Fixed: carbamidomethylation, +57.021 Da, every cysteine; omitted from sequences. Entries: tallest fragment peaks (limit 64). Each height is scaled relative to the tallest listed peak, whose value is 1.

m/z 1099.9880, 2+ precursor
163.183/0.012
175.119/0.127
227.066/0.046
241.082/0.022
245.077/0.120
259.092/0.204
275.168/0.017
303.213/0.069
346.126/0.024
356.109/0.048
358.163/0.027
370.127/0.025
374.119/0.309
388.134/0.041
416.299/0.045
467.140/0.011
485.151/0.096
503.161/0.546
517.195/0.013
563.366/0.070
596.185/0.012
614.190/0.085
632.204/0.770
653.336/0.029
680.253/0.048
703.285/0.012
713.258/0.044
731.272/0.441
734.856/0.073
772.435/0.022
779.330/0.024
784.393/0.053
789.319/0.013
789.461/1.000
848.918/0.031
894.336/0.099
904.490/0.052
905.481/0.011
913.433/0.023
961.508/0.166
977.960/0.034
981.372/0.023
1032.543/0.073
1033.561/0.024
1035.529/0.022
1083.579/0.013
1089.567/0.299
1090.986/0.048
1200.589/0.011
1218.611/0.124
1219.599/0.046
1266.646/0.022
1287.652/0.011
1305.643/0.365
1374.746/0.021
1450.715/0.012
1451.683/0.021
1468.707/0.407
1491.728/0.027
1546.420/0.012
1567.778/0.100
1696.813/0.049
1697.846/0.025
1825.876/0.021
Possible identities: {"(+42.01)-SDEEEVYSEGAGDPEFIKR": "very high, 99%"}
PTMs: acetylation on the N-terminus
Molecular formula: C94H139N23O38
Calculated mass: 2197.9651 Da
Precursor mass error: -1.7 ppm
Backbone bonds with an ion: 16 of 18
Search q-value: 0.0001
Protein: Troponin T (PSYICH_LOCUS3557, A0A9P0CL13)
Residues: 2-20
Residues the ladder does not order: S1-D2, P14-E15
Annotation: 789.461 is y6+; 632.204 is b5+; 503.161 is b4+; 731.272 is b6+; 1468.707 is y13+; 1305.643 is y12+; 374.119 is b3+; 1089.567 is y10+; 259.092 is int(EE); 961.508 is y8+; 175.119 is y1+; 1218.611 is y11+; 245.077 is b2+; 1567.778 is y14+; 894.336 is b7+; 485.151 is b4-H2O+; 614.190 is b5-H2O+; 734.856 is y13++; 1032.543 is y9+; 563.366 is y4+; 303.213 is y2+; 784.393 is y14++; 904.490 is y7+; 1696.813 is y15+; 356.109 is b3-H2O+; 1090.986 is precursor-H2O++; 227.066 is b2-H2O+; 416.299 is y3+; 713.258 is b6-H2O+; 388.134 is int(EEE); 977.960 is y17++; 848.918 is y15++; 358.163 is int(EEV); 370.127 is int(EEE-H2O); 346.126 is a3+; 913.433 is y16++; 981.372 is b8+; 241.082 is int(EE-H2O); 772.435 is y6-NH3+; 1451.683 is y13-NH3+; 1200.589 is y11-H2O+

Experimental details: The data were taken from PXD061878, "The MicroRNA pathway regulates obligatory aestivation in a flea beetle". Organism: Psylliodes chrysocephalus. Experimental condition: material: whole body, adult females (pool of 4). Protease for the digest: trypsin. Fragmentation was carried out by HCD, with Q Exactive as the instrument.